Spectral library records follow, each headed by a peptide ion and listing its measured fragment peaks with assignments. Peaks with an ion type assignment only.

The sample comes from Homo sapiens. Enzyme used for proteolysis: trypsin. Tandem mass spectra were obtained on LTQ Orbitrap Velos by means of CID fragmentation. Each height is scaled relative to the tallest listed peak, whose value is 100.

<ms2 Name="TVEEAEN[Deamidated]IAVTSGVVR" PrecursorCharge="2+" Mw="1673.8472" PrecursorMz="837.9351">
<peak_mz>517.31 618.36 717.42 788.46 869.39 887.41 901.55 940.42 958.43 1016.58 1039.50 1057.51 1145.61 1158.56 1227.58 1245.60 1384.65 1401.67</peak_mz>
<int>28 98 67 100 15 31 15 20 21 23 23 36 18 24 23 24 44 14</int>
<label>"y5" "y6" "y7" "y8" "b8-18" "b8" "y9" "b9-18" "b9" "y10" "b10-18" "b10" "y11" "b11" "b12-18" "b12" "b14-17" "b14"</label>
</ms2>
Certainty: very strong, 99%

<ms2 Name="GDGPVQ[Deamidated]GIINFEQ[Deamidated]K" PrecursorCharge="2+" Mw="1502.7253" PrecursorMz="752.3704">
<peak_mz>383.19 387.19 405.20 408.19 426.20 537.23 552.27 555.24 594.25 637.84 657.34 666.31 707.34 725.34 779.39 820.42 838.43 892.48 949.50 952.47 1060.53 1078.54 1099.54 1177.60 1228.58 1357.63</peak_mz>
<int>4 4 3 4 5 10 10 12 3 17 3 36 11 11 50 6 9 13 100 3 4 41 3 4 3 3</int>
<label>"internal GPVQ[Deamidated]" "y3-18" "y3" "b5-18" "b5" "b6-18" "y4" "b6" "b7-18" "y11^2" "y12-18^2" "y5" "b8-18" "b8" "y6" "b9-18" "b9" "y7" "y8" "b10" "y9-18" "y9" "b11" "y10" "b12" "b13"</label>
</ms2>
Certainty: very strong, 99%